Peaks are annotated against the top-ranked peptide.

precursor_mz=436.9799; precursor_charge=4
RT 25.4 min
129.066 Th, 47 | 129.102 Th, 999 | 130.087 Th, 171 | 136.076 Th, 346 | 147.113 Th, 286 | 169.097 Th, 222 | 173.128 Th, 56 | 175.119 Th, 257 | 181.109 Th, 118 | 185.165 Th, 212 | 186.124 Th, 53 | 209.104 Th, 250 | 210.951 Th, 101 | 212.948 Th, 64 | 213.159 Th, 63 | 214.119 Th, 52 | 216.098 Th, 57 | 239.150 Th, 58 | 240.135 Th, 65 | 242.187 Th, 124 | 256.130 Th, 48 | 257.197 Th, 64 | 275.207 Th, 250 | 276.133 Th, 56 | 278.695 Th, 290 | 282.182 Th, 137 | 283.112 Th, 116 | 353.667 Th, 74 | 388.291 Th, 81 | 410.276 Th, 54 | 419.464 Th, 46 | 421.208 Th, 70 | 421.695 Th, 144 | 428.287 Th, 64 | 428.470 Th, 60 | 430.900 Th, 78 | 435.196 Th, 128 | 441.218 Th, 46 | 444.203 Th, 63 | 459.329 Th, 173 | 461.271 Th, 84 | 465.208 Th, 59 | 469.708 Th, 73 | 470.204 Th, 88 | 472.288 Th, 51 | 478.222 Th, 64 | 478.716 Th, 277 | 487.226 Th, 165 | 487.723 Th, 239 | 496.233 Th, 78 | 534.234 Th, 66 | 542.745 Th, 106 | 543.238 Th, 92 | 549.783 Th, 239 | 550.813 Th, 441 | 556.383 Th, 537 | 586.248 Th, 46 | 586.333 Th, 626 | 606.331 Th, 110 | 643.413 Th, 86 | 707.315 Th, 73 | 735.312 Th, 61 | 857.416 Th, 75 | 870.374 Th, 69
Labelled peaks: y1-H2O 129.102; y1-NH3 130.087; Y immonium 136.076; y1 147.113; b2-H2O 239.150; b2-NH3 240.135; int(SPA) 256.130; y2-H2O 257.197; y2 275.207; y5(2+) 278.695; int(PAI) 282.182; b7-H2O(2+) 353.667; y3 388.291; int(PAIK) 410.276; b8-H2O(2+) 435.196; b8(2+) 444.203; y4 459.329; b9-H2O(2+) 478.716; b9(2+) 487.723; b10-H2O(2+) 542.745; b10-NH3(2+) 543.238; y5 556.383; y6 643.413; b7-NH3 707.315; b8-NH3 870.374
Candidate peptides:
  QKSDHGAYSQSPAIKK (near certain)
Calculated monoisotopic mass: 1743.8904 Da | Intensity explained: 50% | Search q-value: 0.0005 | Precursor neutral mass: 1743.890 Da | Residues whose order the peaks leave open: Q1-Y8

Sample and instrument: Species listed for the study: Homo sapiens and Mus musculus. Protein cleavage by trypsin. The peptides were measured on Q Exactive.